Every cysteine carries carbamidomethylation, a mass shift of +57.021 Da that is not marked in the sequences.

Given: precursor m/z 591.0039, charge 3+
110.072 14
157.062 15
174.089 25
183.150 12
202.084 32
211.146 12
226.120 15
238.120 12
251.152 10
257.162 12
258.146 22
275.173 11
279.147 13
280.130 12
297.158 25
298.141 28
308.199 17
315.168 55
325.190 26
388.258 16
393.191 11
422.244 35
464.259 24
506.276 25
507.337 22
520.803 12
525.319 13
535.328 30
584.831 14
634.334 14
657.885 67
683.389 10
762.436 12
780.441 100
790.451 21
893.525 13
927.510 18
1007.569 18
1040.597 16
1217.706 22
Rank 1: NSLAAPPLNLPSAHLQK 99%
Mods: none
Elemental formula: C79H131N23O23
Calculated mass: 1769.9788 Da
Error: +6.2 ppm
Intensity explained: 78%
Backbone bonds with an ion: 11 of 16
Species: Homo sapiens
Assigned peaks:
y7 780.44
y12^2 657.89
b3 315.17
int(PPLN) 422.24
b2 202.08
int(PPLNL) 535.33
b3-NH3 298.14
int(PLN) 325.19
int(PSAHL) 506.28
b3-H2O 297.16
a2 174.09
y11 1217.71
y2-NH3 258.15
y9 1007.57
int(PPL) 308.20
y3 388.26
int(PSAHLQ) 634.33
Imm-H 110.07
y8 893.53
y4 525.32
int(PL-CO) 183.15
y7-H2O 762.44
int(PL) 211.15
y2-H2O 257.16
int(PSAH) 393.19
y2 275.17
int(HL) 251.15
y6 683.39

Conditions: Sample origin: Homo sapiens. enzyme=trypsin. How were the ions fragmented? By HCD.